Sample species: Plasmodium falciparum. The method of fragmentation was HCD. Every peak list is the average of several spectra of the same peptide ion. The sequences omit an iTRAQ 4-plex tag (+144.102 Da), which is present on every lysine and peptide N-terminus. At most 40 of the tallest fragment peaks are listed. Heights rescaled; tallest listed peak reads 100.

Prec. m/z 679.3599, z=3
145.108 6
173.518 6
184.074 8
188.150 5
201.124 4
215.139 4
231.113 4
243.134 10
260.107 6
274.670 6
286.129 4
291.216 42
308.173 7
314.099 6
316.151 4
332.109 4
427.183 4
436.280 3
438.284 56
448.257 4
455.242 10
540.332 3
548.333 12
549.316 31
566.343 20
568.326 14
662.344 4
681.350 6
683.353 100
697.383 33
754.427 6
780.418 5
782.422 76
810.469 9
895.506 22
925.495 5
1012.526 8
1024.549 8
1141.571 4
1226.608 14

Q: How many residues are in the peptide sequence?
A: It has 14 residues.

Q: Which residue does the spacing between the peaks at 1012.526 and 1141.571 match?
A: The step is 129.045; glutamate (E) has residue mass 129.043 and matches it.

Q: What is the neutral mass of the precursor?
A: That works out to 2035.058 Da: (m/z − 1.00728) × 3.

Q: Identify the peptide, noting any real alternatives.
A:
1) YFLDVLESDLMQFK: 0.99

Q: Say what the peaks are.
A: 145.108 = cleaved tag | 215.139 = internal LE-CO | 243.134 = internal LE | 260.107 = internal MQ | 291.216 = y1 | 308.173 = b1 | 314.099 = internal ESD-H2O | 316.151 = internal SDL | 332.109 = internal ESD | 438.284 = y2 | 455.242 = b2 | 540.332 = a3 | 548.333 = y3-H2O | 549.316 = y3-NH3 | 566.343 = y3 | 568.326 = b3 | 683.353 = b4 | 697.383 = y4 | 754.427 = a5 | 782.422 = b5 | 810.469 = y5 | 895.506 = b6 | 925.495 = y6 | 1012.526 = y7 | 1024.549 = b7 | 1141.571 = y8 | 1226.608 = b9

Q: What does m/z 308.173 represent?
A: It is b1 at m/z 308.173: the first residue (Y), charge 1+.